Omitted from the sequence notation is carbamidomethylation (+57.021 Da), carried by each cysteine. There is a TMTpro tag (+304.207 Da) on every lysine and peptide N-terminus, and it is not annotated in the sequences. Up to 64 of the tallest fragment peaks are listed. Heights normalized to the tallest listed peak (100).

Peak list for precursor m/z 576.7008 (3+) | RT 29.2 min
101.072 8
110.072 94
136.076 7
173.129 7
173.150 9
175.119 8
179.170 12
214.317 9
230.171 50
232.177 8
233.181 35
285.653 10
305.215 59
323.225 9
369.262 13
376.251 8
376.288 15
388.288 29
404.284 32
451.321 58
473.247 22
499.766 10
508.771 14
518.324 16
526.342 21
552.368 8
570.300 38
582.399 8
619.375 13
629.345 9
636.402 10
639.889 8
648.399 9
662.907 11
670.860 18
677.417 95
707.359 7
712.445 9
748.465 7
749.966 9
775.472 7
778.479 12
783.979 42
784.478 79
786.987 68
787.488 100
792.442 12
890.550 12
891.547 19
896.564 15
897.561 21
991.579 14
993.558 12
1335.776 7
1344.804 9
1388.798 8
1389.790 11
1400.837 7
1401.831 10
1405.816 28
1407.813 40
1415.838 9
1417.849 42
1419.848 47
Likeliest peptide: VNTKPEK - 95%
Molecular formula: C59[13C]21H137N13[15N]6O21 | Calculated monoisotopic mass: 1727.0763 Da | Mass error: +2.5 ppm | Matched intensity: 22% | Bonds covered: 5 of 6 | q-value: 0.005 | Source protein: Hsp90 co-chaperone Cdc37 (CDC37, Q16543) | Protein positions: 129-135 | Cleavage: one end was not made by the enzyme | Stretches of unproven order: P5-E6
Marked peaks:
101.072 8 ?
110.072 94 ?
136.076 7 ?
173.129 7 ?
173.150 9 ?
175.119 8 ?
179.170 12 ?
214.317 9 ?
230.171 50 ?
232.177 8 ?
233.181 35 ?
285.653 10 ?
305.215 59 whole tag
323.225 9 ?
369.262 13 ?
376.251 8 ?
376.288 15 a1
388.288 29 ?
404.284 32 b1
451.321 58 y1
473.247 22 ?
499.766 10 ?
508.771 14 ?
518.324 16 b2
526.342 21 b4²⁺
552.368 8 ?
570.300 38 ?
582.399 8 ?
619.375 13 b3
629.345 9 ?
636.402 10 ?
639.889 8 ?
648.399 9 ?
662.907 11 y6²⁺
670.860 18 ?
677.417 95 y3
707.359 7 ?
712.445 9 ?
748.465 7 ?
749.966 9 ?
775.472 7 ?
778.479 12 ?
783.979 42 ?
784.478 79 ?
786.987 68 ?
787.488 100 ?
792.442 12 ?
890.550 12 ?
891.547 19 ?
896.564 15 ?
897.561 21 ?
991.579 14 ?
993.558 12 ?
1335.776 7 ?
1344.804 9 ?
1388.798 8 ?
1389.790 11 ?
1400.837 7 ?
1401.831 10 ?
1405.816 28 ?
1407.813 40 ?
1415.838 9 ?
1417.849 42 ?
1419.848 47 ?

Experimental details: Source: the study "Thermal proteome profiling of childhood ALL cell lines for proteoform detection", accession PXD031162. The sample was taken from Homo sapiens. Conditions of this sample: material: cells; health: childhood B cell precursor acute lymphoblastic leukemia; extract: soluble protein after heat treatment; fraction: 55. Digest: trypsin. Measured on Q Exactive HF (HCD).